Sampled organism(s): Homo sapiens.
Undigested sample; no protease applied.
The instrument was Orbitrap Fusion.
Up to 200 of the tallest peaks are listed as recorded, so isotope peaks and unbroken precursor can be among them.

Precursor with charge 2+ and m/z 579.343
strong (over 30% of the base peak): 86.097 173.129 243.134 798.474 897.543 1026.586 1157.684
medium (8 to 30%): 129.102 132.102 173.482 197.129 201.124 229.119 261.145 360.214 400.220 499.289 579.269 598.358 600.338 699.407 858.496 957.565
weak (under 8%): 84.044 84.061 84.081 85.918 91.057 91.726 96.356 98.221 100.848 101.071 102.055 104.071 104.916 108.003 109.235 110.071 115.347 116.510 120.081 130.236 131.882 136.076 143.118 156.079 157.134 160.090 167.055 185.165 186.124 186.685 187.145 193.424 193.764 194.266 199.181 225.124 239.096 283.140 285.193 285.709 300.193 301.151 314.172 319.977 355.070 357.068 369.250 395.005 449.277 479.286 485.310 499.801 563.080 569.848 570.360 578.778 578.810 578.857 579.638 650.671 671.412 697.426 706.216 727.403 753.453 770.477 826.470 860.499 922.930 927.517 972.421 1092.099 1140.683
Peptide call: SLVGKDVVVEL
Probability correct: 0.99
PTMs: none
Molecular formula: C52H92N12O17
Monoisotopic mass: 1156.6703 Da
Intensity explained: 71%
Backbone bonds with an ion: 8 of 10
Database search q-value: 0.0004
Protein: U6 snRNA-associated Sm-like protein LSm2 (LSM2, Q9Y333)
Species: Homo sapiens
Order not shown by the fragments: S1-L2, G4-K5
Annotation: b10 at 1026.586, prec at 1157.684, b9 at 897.543, b8 at 798.474, y2-H2O at 243.134, Imm-L/I at 86.097, a2 at 173.129, b2 at 201.124, y9 at 957.565, y2 at 261.145, y8 at 858.496, b7 at 699.407, y1 at 132.102, internal VGKD at 400.220, internal VE at 229.119, b6 at 600.338, y3 at 360.214, y9 2+ at 479.286, Imm-E at 102.055, b9 2+ at 449.277, b3 at 300.193, Imm-E-H2O at 84.044, Imm-K-NH3 at 84.081, internal DVV at 314.172, a7 at 671.412, b5 at 485.310, a8 at 770.477, internal GKD at 301.151, internal GK at 186.124, internal VGK at 285.193